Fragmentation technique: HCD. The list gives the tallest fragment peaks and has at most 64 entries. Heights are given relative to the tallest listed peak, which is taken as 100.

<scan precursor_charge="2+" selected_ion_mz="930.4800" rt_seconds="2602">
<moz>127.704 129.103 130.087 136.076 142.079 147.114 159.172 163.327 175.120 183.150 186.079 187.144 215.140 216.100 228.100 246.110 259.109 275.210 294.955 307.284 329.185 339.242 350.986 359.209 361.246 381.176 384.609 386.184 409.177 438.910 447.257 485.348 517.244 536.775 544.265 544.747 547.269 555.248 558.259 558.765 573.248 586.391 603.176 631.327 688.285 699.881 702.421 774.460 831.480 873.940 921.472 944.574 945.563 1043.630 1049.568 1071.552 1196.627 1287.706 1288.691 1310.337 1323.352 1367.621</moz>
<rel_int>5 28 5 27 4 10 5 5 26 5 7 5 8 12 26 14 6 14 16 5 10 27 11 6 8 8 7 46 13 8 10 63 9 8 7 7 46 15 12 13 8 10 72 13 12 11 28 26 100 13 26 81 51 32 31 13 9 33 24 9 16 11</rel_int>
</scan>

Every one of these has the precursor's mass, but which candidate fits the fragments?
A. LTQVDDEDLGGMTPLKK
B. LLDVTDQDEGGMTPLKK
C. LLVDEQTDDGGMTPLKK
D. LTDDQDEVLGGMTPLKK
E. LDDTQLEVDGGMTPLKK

It is D, LTDDQDEVLGGMTPLKK. b and y ions matched in the spectrum: 9 for A, 7 for B, 7 for C, 13 for D and 9 for E.

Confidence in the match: 0.99
Marked peaks: y1 147.114 | y2 275.210 | y4 485.348 | y5 586.391 | y7 774.460 | y8 831.480 | y9 944.574 | y10 1043.630 | y12 1287.706 | y16(2+) 873.940 | b2 215.140 | b5 573.248 | b6 688.285 | y1-H2O 129.103 | y1-NH3 130.087 | y13-NH3(2+) 699.881 | b5-H2O 555.248 | a2 187.144 | precursor-H2O(2+) 921.472 | int PLK 339.242